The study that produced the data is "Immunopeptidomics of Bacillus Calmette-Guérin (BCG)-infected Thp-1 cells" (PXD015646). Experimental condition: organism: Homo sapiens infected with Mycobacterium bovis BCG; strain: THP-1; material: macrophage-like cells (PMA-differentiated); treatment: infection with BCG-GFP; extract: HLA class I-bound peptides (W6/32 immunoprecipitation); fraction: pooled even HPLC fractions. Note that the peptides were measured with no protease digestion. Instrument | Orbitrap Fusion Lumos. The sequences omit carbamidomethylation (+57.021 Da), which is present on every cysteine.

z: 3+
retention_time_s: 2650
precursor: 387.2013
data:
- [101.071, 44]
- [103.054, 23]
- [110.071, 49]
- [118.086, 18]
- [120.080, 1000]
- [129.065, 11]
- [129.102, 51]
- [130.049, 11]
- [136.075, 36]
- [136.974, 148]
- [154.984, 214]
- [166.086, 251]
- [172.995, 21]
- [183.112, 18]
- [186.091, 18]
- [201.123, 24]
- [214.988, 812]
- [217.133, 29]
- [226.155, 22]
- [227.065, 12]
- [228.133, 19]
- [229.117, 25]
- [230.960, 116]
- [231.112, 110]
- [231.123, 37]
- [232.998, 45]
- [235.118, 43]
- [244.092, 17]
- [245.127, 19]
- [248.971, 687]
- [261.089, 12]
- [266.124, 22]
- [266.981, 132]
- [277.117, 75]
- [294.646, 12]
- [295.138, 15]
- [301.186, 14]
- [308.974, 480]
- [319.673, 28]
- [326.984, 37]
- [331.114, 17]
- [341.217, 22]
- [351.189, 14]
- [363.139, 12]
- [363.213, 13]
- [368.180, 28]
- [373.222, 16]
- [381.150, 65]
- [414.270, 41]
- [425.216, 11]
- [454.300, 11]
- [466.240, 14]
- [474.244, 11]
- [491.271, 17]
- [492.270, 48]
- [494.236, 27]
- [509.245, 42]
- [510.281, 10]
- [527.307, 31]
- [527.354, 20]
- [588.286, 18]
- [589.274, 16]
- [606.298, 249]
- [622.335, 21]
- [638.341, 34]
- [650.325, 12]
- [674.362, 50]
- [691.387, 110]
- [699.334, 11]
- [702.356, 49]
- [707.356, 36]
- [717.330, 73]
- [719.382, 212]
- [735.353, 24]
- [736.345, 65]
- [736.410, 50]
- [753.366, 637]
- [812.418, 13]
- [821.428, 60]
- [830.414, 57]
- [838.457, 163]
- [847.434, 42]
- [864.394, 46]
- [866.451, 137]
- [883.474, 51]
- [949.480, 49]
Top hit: FPKHQDLQF
Confidence: 99%
Molecular formula: C55H78N14O14; Monoisotopic mass: 1158.5822 Da; Precursor mass error: -0.1 ppm; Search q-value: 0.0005; Protein match: 28S rRNA (uridine-N(3))-methyltransferase (SPOUT1, Q5T280); Protein positions: 160-168; Order not fixed by the main ion series: F1-P2
Annotation: 101.071 is immonium Q | 110.071 is immonium H | 120.080 is immonium F | 166.086 is y1 | 217.133 is a2 | 245.127 is b2 | 277.117 is y2-17 | 319.673 is b5^2+ | 363.213 is internal PKH | 368.180 is b6-18^2+ | 373.222 is b3 | 381.150 is internal HQD | 425.216 is b7-17^2+ | 491.271 is internal PKHQ | 492.270 is b4-18 | 494.236 is internal HQDL | 509.245 is internal KHQD | 510.281 is b4 | 606.298 is internal PKHQD | 638.341 is b5 | 719.382 is internal PKHQDL | 735.353 is b6-18 | 736.345 is b6-17 | 753.366 is b6 | 838.457 is a7 | 866.451 is b7